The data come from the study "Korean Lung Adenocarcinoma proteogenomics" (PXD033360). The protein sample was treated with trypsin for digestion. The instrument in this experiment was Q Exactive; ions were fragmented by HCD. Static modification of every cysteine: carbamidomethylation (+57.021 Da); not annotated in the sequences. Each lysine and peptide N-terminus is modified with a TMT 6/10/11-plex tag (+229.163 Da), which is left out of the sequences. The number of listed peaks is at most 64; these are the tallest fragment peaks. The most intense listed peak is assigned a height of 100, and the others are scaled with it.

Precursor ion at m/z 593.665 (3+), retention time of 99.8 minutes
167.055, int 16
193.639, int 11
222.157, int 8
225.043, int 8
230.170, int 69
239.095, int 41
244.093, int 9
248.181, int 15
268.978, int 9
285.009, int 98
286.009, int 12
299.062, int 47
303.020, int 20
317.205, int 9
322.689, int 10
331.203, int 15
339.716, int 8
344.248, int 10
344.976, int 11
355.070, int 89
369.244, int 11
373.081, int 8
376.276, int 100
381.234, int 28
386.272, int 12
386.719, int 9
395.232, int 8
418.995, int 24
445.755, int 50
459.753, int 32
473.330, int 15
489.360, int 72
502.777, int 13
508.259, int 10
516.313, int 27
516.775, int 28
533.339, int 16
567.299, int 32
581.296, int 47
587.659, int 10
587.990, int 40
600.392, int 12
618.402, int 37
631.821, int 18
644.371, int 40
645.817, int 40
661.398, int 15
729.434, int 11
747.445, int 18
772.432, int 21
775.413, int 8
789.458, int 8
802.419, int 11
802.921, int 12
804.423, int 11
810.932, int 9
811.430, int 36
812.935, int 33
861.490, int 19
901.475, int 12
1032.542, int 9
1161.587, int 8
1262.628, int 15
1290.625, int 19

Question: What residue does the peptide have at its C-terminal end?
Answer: K = lysine.

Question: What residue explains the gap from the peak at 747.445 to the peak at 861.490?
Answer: The peaks are 114.045 apart, matching asparagine (N) with residue mass 114.043.

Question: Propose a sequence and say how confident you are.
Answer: {"RFQQENEELK": "99%"}

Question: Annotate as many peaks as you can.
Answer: {"b1^2": 193.639, "tag ion": 230.170, "internal EN": 244.093, "b3-NH3^2": 322.689, "b3^2": 331.203, "y1": 376.276, "b1": 386.272, "b4-NH3^2": 386.719, "b4^2": 395.232, "b5^2": 459.753, "y2": 489.360, "b6-NH3^2": 508.259, "b2-NH3": 516.313, "b6^2": 516.775, "b2": 533.339, "b7^2": 581.296, "p-H2O^3": 587.659, "p-NH3^3": 587.990, "y3-H2O": 600.392, "y3": 618.402, "b3-NH3": 644.371, "b8^2": 645.817, "b3": 661.398, "y4-H2O": 729.434, "y4": 747.445, "b4-NH3": 772.432, "b4": 789.458, "y5": 861.490, "b5-NH3": 901.475, "b6": 1032.542, "b7": 1161.587, "a8": 1262.628, "b8": 1290.625}